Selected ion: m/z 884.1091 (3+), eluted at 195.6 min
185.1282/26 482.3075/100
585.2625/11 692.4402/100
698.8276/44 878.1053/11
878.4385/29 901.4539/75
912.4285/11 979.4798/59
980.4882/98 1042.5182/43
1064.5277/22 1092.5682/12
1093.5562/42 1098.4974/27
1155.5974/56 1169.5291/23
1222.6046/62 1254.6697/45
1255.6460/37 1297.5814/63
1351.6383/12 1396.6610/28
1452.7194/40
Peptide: C(+39.99)LAERGELGEAQVVLDAVKTDEHK
ID confidence: long shot
Competing matches: none close
Ion assignments:
1297.5814,b12+
1155.5974,y10+
1254.6697,y11+
698.8276,b13++
1042.5182,y9+
878.4385,parent-NH3+++
1396.6610,b13+
1098.4974,b10+
1169.5291,b11+
912.4285,b8+
585.2625,b11++
878.1053,parent-H2O+++

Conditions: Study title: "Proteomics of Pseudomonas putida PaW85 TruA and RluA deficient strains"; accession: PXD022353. The sample analysed here came from Pseudomonas putida KT2440. The study asks how loss of the tRNA pseudouridine synthases TruA or RluA changes the proteome of Pseudomonas putida, in relation to an elevated mutation frequency. Wild-type, truA deletion and rluA deletion strains were grown in three independent cultures each to mid-log phase and compared by label-free whole-cell proteomics. The proteins had been digested by trypsin. Instrument | LTQ Orbitrap XL.